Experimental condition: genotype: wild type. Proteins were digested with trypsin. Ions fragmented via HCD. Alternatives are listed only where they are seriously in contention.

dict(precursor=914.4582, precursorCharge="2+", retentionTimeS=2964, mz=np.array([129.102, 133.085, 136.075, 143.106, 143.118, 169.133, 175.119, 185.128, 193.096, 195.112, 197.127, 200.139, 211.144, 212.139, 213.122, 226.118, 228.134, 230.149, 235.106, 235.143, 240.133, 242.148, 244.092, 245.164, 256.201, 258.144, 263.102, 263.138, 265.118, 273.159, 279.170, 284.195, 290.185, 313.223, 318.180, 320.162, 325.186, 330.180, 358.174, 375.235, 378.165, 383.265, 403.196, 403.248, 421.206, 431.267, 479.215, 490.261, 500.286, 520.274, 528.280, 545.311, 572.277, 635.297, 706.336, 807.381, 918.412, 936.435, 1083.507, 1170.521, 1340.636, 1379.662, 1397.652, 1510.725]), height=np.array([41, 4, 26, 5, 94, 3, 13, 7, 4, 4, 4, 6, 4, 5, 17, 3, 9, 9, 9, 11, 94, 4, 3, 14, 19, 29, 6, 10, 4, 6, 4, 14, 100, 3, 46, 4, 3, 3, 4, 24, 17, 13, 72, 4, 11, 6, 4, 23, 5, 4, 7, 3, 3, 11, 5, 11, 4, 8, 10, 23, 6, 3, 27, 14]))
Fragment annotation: 143.118 a1, 175.119 y1, 228.134 internal IGG, 235.106 internal SF, 240.133 internal GLS-H2O, 258.144 internal GLS, 290.185 a2, 318.180 b2, 375.235 y3, 378.165 internal FET, 431.267 b3, 479.215 internal FETT, 490.261 y4, 545.311 b5, 706.336 y6, 807.381 y7, 918.412 y8-H2O, 936.435 y8, 1083.507 y9, 1170.521 y10, 1340.636 y12, 1379.662 y13-H2O, 1397.652 y13, 1510.725 y14
Peptide matches:
1. (+57.02)-LFIGGLSFETTDDSLR (likely, 65%)
Neutral mass: 1826.902 Da